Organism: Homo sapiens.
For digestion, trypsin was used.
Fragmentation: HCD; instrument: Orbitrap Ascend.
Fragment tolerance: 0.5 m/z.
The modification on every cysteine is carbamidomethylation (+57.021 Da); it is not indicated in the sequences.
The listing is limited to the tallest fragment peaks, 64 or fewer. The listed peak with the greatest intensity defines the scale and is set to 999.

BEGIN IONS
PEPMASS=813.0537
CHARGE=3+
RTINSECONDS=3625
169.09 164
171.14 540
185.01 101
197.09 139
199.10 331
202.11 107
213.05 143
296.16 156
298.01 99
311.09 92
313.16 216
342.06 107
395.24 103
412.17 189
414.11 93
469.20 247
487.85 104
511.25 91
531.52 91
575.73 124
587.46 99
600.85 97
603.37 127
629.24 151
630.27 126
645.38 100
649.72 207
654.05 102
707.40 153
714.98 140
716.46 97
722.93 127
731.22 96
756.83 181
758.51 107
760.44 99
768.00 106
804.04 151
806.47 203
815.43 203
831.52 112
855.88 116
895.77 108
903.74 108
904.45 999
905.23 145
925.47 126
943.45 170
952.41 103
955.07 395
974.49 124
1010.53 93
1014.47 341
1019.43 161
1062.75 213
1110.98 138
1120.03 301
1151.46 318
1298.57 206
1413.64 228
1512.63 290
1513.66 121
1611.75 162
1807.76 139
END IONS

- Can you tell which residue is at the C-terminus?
  Lysine (K)

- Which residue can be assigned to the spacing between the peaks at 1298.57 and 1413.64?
  Spacing 115.07 -> aspartate (D), residue mass 115.03.

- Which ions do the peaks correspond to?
  y15^2 at 904.45, a2 at 171.14, y16^2 at 955.07, y8 at 1014.47, b2 at 199.10, y9 at 1151.46, y19^2 at 1120.03, y12 at 1512.63, y4 at 469.20, y11 at 1413.64, b3 at 313.16, y10^2 at 649.72, y10 at 1298.57, y6 at 815.43, y13^2 at 806.47, y3 at 412.17, y12^2 at 756.83, y7 at 943.45, y13 at 1611.75, y17^2 at 1019.43, b3-NH3 at 296.16, y11^2 at 707.40, y5 at 629.24, y15 at 1807.76, y19-H2O^2 at 1110.98, y15^3 at 603.37, b9 at 925.47, y12 iso1 at 1513.66, y14^2 at 855.88, y3-NH3 at 395.24, y17-H2O^2 at 1010.53, b5-H2O at 511.25

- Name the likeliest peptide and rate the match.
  {"VVNSETPVVVDFHAQWCGPCK(+8)": "confident"}